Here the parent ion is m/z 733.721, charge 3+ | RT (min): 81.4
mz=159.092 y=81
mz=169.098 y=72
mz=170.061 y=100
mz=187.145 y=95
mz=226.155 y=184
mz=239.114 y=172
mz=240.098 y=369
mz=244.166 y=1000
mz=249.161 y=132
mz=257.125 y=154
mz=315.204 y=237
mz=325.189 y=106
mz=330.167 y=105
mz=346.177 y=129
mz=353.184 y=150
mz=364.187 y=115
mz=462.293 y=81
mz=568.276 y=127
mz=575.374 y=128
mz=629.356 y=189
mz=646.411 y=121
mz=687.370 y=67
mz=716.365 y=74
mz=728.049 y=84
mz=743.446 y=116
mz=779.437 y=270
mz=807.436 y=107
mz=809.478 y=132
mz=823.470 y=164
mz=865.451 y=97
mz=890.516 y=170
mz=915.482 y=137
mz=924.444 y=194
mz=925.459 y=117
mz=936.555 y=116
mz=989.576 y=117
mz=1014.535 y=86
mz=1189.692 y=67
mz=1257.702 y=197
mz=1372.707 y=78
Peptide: QQLTDLQDPSHLTFFLAPK
Posterior probability: 0.99
Alternatives: none close
PTMs: none; Chemical formula: C101H155N25O30; Intensity explained: 60%; Bond coverage: 8 of 18; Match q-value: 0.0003; Protein: Proliferating cell nuclear antigen 2 (PCNA2, Q7KQJ9)
Peak annotations: 169.098 = int. AP, 226.155 = y2-H2O, 239.114 = b2-H2O, 240.098 = b2-NH3, 244.166 = y2, 257.125 = b2, 315.204 = y3, 330.167 = int. LTD, 353.184 = b3-NH3, 568.276 = b5-H2O, 629.356 = y11++, 728.049 = parent-NH3+++, 807.436 = y14++, 823.470 = y7, 915.482 = y16++, 924.444 = b8-H2O, 936.555 = y8, 1257.702 = y11

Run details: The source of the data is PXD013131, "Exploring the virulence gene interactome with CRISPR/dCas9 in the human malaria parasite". Sample: Plasmodium falciparum 3D7. Sample conditions: strain: 3D7. Protease used: trypsin. Instrument and fragmentation method: Q Exactive HF-X, HCD.